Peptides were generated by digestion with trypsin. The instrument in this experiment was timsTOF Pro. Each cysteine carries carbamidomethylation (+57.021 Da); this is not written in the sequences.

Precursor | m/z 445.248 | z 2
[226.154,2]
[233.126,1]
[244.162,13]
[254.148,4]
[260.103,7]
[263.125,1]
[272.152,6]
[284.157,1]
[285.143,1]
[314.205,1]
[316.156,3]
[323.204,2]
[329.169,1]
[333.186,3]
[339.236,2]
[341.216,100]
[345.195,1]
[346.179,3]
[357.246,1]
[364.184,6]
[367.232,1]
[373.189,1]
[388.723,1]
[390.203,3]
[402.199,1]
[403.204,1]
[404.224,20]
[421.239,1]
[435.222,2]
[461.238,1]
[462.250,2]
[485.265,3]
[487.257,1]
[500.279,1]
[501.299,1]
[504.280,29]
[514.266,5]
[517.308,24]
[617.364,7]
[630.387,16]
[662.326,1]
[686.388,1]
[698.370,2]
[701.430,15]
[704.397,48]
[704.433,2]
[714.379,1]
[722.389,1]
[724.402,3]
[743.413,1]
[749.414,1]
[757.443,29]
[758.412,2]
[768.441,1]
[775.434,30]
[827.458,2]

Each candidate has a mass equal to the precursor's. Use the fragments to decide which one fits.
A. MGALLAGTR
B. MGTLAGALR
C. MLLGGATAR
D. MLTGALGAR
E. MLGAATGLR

It's A: MGALLAGTR.

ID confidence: 0.99
Fragment matches:
517.31 → y(5)
404.22 → y(4)
630.39 → y(6)
701.43 → y(7)
260.10 → b(3)
333.19 → y(3)
316.16 → y(3)-NH3
373.19 → b(4)
500.28 → y(5)-NH3
345.20 → a(4)